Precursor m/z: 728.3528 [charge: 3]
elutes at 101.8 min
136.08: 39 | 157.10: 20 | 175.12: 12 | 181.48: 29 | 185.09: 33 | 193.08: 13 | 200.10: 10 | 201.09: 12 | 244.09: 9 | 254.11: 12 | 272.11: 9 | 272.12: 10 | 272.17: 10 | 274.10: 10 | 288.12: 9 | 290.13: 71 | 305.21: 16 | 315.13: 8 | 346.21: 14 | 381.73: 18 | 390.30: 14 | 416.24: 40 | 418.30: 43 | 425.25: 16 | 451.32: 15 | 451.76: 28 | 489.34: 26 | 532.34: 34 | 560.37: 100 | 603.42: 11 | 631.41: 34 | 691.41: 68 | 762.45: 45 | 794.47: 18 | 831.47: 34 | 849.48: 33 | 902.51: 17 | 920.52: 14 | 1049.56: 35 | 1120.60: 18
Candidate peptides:
* [TMTpro]-IAAMASAEAQDSAVSGEPSS - 0.99
Modified residues: a TMTpro tag on the N-terminus
Chemical formula: C83[13C]7H148N22[15N]2O36S
Error: -0.9 ppm
Explained intensity: 66%
Cleavages seen: 11 of 19
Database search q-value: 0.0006
Protein match: Large ribosomal subunit protein mL64 (Gadd45gip1, Q9CR59)
Species: Mus musculus
Order not shown by the fragments: Q10-E17
Annotation: 157.10: int PS-CO, 185.09: int PS, 193.08: y2, 200.10: int AQ, 201.09: int AE, 244.09: int QD, 272.12: y3-H2O, 274.10: int DSA, 288.12: int SAE, 290.13: y3, 305.21: cleaved tag, 315.13: int AQD, 390.30: a1, 418.30: b1, 489.34: b2, 560.37: b3, 691.41: b4, 762.45: b5, 831.47: b6-H2O, 849.48: b6, 902.51: b7-H2O, 920.52: b7, 1049.56: b8, 1120.60: b9

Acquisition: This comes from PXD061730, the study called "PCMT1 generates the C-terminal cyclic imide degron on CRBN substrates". The study's record names Homo sapiens and Mus musculus. Urea lysis, reduction and alkylation, methanol-chloroform precipitation, Lys-C/trypsin digestion, TMTpro 16-plex labelling, high-pH reverse-phase fractionation into 20 pooled fractions, LC-MS/MS on an Orbitrap Eclipse. Recorded for this sample: run type: fraction series; material: hippocampus; tmt channels: wild type and Crbn knockout mice (4 each); fraction: 14. Proteins were cut into peptides with trypsin. Run on Orbitrap Eclipse, fragmented with HCD.